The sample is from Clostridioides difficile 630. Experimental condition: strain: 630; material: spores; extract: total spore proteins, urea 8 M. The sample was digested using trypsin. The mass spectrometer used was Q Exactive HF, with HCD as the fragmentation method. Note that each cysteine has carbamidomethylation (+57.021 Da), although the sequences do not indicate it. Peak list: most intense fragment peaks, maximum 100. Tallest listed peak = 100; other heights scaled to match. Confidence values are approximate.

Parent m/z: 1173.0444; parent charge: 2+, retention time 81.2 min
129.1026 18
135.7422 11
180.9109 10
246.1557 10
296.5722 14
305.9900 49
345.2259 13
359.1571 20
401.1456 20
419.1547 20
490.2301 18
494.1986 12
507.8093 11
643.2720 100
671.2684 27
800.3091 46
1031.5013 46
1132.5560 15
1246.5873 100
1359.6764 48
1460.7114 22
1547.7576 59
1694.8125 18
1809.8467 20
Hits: {"EYSGVDFSTINTDEEALEVAR": "firm, 99%"}
Modifications: none
Monoisotopic mass: 2344.0707 Da
Precursor mass error: +1.5 ppm
Source protein: Lysine--tRNA ligase (lysS, Q181F2)
Organism: Clostridioides difficile
Precursor neutral mass: 2344.074 Da
Residues whose order the peaks leave open: E1-V5, D13-E18, A20-R21
Identified fragments:
| m/z | ion |
|---|---|
| 246.1557 | y2 |
| 345.2259 | y3 |
| 1031.5013 | y9 |
| 1132.5560 | y10 |
| 1246.5873 | y11 |
| 1359.6764 | y12 |
| 1460.7114 | y13 |
| 1547.7576 | y14 |
| 1694.8125 | y15 |
| 1809.8467 | y16 |
| 419.1547 | b4-H2O |
| 359.1571 | int. SGVD |